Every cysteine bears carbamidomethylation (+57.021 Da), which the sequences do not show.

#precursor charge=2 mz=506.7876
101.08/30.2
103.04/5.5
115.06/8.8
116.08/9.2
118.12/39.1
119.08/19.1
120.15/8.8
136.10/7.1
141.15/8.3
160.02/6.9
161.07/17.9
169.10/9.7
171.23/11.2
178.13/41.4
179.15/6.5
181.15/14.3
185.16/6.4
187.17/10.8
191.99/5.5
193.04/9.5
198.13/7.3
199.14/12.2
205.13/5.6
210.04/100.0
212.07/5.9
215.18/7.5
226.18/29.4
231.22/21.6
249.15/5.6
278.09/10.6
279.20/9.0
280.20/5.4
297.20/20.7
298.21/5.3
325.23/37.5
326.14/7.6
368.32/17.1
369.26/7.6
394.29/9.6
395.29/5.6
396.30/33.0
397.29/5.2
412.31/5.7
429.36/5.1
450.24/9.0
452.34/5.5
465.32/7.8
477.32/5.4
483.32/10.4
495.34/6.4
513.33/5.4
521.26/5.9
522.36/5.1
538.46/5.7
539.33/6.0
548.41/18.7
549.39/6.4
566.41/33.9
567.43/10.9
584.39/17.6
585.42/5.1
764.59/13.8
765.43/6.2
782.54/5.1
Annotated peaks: 118.12 (y1), 231.22 (y2), 429.36 (y4), 169.10 (b2), 297.20 (b3), 396.30 (b4), 483.32 (b5), 584.39 (b6), 782.54 (b8), 101.08 (y1-NH3), 412.31 (y4-NH3), 465.32 (b5-H2O), 566.41 (b6-H2O), 141.15 (a2), 368.32 (a4), 397.29 (b4 isotope), 567.43 (b6-H2O isotope), 585.42 (b6 isotope)
First choice: APQVSTPTLV
Conf.: high
Next best: -
Mods: none; Calculated monoisotopic mass: 1011.5601 Da; Error: +0.6 ppm; Matched intensity: 34%; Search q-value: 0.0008; Peptide ends: one end was not made by the enzyme

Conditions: The protease here was trypsin. Fragmentation: HCD. Fragment masses are of low resolution, good to about 0.5 m/z.